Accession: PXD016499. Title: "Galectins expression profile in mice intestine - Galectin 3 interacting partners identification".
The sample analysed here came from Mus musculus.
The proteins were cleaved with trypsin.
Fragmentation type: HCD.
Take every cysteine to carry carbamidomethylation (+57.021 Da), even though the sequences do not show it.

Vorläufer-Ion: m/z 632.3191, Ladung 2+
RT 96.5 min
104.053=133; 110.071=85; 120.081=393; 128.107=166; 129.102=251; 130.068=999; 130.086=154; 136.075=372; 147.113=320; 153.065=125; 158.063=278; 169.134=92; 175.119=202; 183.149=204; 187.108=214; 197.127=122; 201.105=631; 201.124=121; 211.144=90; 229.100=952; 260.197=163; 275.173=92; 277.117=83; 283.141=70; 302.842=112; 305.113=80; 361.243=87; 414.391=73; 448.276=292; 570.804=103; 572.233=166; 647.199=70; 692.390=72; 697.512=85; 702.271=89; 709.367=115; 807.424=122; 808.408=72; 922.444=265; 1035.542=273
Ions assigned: 147.113 (y1 +K) | 260.197 (y2 +L) | 361.243 (y3 +T) | 448.276 (y4 +S) | 692.390 (y6 +MI) | 807.424 (y7 +D) | 922.444 (y8 +D) | 1035.542 (y9 +L) | 158.063 (b1 +(+26)-M) | 229.100 (b2 +A) | 572.233 (b5 +LDD) | 129.102 (y1-H2O) | 130.086 (y1-NH3) | 130.068 (a1) | 201.105 (a2) | 201.124 (internal IS) | 104.053 (Imm-M)
Candidate: (+26)-MALDDMISTLK
Match probability: 0.90
Runners-up: nothing close
Mods: an acetaldehyde adduct on the N-terminus
Error: -1.1 ppm
Bonds covered: 9 of 10
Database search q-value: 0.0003
From protein: T-complex protein 1 subunit gamma (Cct3, P80318)
Species: Mus musculus
Observed mass: 1262.624 Da
Order taken from the database: M6-I7